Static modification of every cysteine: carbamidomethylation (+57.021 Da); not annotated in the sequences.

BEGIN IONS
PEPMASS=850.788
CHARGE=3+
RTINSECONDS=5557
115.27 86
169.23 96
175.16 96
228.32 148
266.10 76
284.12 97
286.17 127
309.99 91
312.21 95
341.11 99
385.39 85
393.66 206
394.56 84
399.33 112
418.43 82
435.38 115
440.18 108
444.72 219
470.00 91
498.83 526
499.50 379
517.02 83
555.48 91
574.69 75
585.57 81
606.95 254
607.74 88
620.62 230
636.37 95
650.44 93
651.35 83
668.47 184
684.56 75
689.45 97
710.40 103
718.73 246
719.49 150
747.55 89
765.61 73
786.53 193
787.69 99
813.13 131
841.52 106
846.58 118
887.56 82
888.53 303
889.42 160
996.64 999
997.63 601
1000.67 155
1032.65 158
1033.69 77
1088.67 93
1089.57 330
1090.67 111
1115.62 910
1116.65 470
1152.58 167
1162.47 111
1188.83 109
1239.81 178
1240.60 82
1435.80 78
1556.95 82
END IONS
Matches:
#1 [+43.0058]-AIPRDYQLDPVSGVPLHVDFLR | 0.70
Neutral mass: 2549.342 Da
Peaks accounted for:
- 115.27: b1
- 175.16: y1
- 228.32: b2
- 418.43: y3-NH3
- 435.38: y3
- 498.83: y8 2+
- 555.48: y15 3+
- 606.95: b10 2+
- 620.62: y11 2+
- 718.73: y13 2+
- 786.53: y6
- 787.69: y6 iso1
- 813.13: y21 3+
- 887.56: b7
- 996.64: y8
- 997.63: y8 iso1
- 1000.67: b8
- 1115.62: b9
- 1116.65: b9 iso1
- 1162.47: y20 2+
- 1188.83: b21 2+
- 1239.81: y11
- 1435.80: y13

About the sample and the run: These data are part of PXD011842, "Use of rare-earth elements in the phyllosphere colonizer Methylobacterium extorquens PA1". Source species: Methylorubrum extorquens PA1. The sample: strain: PA1; material: bacterial cells. The protein sample was treated with trypsin for digestion. The mass spectrometer used was Orbitrap Fusion, with HCD as the fragmentation method. Fragment tolerance: 0.5 m/z.